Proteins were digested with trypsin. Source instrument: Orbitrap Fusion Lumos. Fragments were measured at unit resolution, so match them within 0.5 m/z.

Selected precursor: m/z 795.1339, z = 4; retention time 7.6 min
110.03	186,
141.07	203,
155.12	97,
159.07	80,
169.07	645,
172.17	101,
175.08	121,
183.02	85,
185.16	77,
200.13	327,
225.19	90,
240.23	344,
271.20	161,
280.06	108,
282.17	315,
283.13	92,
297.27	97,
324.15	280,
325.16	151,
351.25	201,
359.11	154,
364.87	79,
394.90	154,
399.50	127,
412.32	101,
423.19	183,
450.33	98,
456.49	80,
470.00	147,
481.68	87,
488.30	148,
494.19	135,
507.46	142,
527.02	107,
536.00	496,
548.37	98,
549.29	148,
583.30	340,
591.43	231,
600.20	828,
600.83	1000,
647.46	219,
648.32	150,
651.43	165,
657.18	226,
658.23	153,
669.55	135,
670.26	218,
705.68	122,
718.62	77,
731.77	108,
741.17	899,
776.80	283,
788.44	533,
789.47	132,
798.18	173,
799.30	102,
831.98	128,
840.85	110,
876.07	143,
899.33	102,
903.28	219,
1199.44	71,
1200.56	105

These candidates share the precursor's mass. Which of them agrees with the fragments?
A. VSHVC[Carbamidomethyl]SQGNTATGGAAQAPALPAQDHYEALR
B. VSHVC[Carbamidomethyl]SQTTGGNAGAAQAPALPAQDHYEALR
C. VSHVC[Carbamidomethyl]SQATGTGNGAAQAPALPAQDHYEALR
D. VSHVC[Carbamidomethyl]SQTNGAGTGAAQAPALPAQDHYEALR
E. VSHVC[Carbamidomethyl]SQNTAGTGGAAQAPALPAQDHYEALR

Answer: D
Counting the matched b and y ions gives 22 for A, 23 for B, 21 for C, 25 for D and 23 for E.

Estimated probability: 99%
Fragment ions:
110.03	Imm-H
159.07	a2
169.07	b2-H2O
175.08	y1
271.20	y2-NH3
324.15	b3
359.11	y3
394.90	y6²⁺
423.19	b4
450.33	b8²⁺
488.30	y4
536.00	b10²⁺
583.30	b5
600.20	b12²⁺ or y10²⁺
651.43	y5
670.26	b6
741.17	y13²⁺ or b16-H2O²⁺
788.44	y6
789.47	y6 iso1
798.18	b7
799.30	b7 iso1
876.07	y16²⁺
899.33	b8
903.28	y7
1199.44	y10